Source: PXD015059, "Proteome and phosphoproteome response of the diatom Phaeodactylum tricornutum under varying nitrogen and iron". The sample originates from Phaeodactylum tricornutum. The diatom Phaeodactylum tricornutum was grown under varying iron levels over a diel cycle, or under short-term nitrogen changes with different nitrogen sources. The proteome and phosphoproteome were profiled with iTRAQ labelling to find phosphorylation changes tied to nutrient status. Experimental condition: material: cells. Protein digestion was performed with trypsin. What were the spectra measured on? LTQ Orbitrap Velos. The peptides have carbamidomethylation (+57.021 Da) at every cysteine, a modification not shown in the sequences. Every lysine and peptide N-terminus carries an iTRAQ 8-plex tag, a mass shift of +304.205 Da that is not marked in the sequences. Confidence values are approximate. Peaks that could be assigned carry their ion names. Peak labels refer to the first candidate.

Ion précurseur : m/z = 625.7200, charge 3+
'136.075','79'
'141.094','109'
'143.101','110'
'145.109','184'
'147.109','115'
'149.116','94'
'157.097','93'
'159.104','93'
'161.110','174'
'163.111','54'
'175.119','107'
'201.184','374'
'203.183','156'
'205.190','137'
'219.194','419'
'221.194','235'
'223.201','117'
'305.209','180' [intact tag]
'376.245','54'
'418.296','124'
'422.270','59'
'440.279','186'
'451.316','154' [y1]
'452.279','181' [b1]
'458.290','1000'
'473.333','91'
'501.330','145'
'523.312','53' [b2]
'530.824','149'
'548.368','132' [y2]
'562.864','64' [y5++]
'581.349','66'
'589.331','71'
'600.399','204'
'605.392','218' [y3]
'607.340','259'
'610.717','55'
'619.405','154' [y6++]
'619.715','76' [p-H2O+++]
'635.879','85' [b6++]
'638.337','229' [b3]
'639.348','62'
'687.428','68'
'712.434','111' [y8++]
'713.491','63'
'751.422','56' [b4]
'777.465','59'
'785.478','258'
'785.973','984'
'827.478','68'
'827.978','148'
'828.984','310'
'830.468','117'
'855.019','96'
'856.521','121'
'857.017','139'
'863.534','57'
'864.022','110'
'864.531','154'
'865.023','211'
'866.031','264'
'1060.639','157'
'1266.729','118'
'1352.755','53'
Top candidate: FADLSKGPK
ID confidence: 90%
Modified residues: only the fixed ones
Molecular formula: C65[13C]21H143N20[15N]3O22
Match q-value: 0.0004
Protein match: Uncharacterized protein (PTTT1_LOCUS37457, A0A8J9T910)
Taxon: Phaeodactylum tricornutum
Residues the ladder does not order: S5-K6